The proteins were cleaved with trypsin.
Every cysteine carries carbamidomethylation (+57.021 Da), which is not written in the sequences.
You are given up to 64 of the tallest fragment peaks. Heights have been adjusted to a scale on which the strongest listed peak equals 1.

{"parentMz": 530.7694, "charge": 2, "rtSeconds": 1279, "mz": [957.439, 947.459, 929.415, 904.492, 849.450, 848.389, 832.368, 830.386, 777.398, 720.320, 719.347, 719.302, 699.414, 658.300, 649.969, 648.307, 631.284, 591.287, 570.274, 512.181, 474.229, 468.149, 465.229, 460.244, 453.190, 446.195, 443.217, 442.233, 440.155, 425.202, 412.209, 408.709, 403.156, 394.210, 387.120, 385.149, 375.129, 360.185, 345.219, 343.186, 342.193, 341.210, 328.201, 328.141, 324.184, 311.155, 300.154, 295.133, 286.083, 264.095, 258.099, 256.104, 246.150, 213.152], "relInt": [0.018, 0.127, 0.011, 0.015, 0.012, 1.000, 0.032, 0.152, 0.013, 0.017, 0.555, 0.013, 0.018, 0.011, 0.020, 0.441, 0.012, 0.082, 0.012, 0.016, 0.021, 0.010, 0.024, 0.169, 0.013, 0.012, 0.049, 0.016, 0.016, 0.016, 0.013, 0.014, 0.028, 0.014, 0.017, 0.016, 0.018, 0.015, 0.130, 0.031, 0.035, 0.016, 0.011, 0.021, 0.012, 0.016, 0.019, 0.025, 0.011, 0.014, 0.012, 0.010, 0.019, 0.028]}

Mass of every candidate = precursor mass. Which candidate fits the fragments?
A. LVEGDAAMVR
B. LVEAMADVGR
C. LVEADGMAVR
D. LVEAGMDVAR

Chosen: D (LVEAGMDVAR). Counting the matched b and y ions gives 5 for A, 6 for B, 7 for C and 9 for D.

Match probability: 99%
Annotation: [(246.150, "y2+"), (345.219, "y3+"), (460.244, "y4+"), (591.287, "y5+"), (648.307, "y6+"), (719.347, "y7+"), (360.185, "y7++"), (848.389, "y8+"), (947.459, "y9+"), (474.229, "y9++"), (328.201, "y3-NH3+"), (442.233, "y4-H2O+"), (443.217, "y4-NH3+"), (631.284, "y6-NH3+"), (830.386, "y8-H2O+"), (465.229, "y9-H2O++"), (324.184, "b3-H2O+"), (300.154, "int(VEA)"), (375.129, "int(AGMD)")]